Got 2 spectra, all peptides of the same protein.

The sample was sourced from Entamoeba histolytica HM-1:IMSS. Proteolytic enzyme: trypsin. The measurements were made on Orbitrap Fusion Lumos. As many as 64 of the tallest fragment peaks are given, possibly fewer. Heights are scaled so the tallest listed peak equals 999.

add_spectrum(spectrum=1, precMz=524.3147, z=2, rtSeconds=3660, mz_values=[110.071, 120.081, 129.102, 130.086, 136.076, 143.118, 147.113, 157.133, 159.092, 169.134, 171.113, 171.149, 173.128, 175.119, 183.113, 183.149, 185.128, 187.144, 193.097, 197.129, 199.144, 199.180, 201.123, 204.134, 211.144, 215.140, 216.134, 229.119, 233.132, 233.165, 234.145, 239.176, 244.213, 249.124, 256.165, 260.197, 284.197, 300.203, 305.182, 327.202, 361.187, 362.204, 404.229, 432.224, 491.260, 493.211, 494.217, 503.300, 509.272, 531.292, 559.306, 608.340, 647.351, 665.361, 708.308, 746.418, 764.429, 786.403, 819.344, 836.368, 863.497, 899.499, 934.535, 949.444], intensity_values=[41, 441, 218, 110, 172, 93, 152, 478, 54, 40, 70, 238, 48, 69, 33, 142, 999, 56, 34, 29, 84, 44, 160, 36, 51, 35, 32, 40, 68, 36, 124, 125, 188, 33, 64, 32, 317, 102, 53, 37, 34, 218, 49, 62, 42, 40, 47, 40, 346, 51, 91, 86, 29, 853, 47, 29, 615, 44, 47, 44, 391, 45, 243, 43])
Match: IAVVGVFGASK - 99%
Peak annotations:
m/z 120.081: imm(F)
m/z 129.102: y(1)-H2O
m/z 130.086: y(1)-NH3
m/z 143.118: internal AV-CO
m/z 147.113: y(1)
m/z 157.133: a(2)
m/z 171.113: internal AV
m/z 171.149: internal VV-CO
m/z 185.128: b(2)
m/z 199.144: internal VV
m/z 216.134: y(2)-H2O
m/z 234.145: y(2)
m/z 256.165: internal VVG
m/z 284.197: b(3)
m/z 305.182: y(3)
m/z 327.202: internal AVVG
m/z 361.187: internal GVFG
m/z 362.204: y(4)
m/z 491.260: y(5)-H2O
m/z 509.272: y(5)
m/z 608.340: y(6)
m/z 647.351: y(7)-H2O
m/z 665.361: y(7)
m/z 746.418: y(8)-H2O
m/z 764.429: y(8)
m/z 863.497: y(9)
m/z 934.535: y(10)

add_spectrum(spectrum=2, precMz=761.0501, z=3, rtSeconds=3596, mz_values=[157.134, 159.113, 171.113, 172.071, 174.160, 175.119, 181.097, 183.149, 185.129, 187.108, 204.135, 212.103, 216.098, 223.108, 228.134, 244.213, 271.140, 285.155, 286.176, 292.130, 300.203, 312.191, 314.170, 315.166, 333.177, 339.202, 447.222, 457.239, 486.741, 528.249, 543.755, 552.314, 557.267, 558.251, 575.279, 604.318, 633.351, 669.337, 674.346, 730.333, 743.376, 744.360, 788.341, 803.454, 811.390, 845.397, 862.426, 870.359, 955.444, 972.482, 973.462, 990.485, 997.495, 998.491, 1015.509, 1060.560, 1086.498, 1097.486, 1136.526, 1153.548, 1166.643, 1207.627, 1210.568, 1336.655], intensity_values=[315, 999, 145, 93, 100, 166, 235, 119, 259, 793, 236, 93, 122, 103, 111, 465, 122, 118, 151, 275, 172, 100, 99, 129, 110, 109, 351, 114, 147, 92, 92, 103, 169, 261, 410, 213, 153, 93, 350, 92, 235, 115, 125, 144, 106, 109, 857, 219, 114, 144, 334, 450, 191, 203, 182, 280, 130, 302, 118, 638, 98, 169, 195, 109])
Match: SVVNGIETNTLYQTSVQNEGK - 99%
Peak annotations:
m/z 159.113: a(2)
m/z 171.113: internal GI
m/z 172.071: internal NG
m/z 187.108: b(2)
m/z 204.135: y(2)
m/z 216.098: internal TN
m/z 228.134: internal VQ
m/z 271.140: internal VNG
m/z 285.155: internal NGI
m/z 286.176: b(3)
m/z 292.130: internal YQ
m/z 315.166: y(3)-H2O
m/z 333.177: y(3)
m/z 447.222: y(4)
m/z 457.239: b(5)
m/z 486.741: y(9)-H2O(2+)
m/z 552.314: b(6)-H2O
m/z 557.267: y(5)-H2O
m/z 558.251: y(5)-NH3
m/z 575.279: y(5)
m/z 674.346: y(6)
m/z 845.397: y(8)-NH3
m/z 862.426: y(8)
m/z 972.482: y(9)-H2O
m/z 973.462: y(9)-NH3
m/z 990.485: y(9)
m/z 997.495: b(10)-H2O
m/z 998.491: y(18)(2+)
m/z 1015.509: b(10)
m/z 1136.526: y(10)-NH3
m/z 1153.548: y(10)

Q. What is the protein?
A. Dipeptidyl-peptidase, putative (EHI_182720, C4LV53).

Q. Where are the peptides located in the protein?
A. SVVNGIETNTLYQTSVQNEGK (44-64), IAVVGVFGASK (527-537).

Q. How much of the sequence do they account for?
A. They account for 32 of the protein's 669 residues (5%).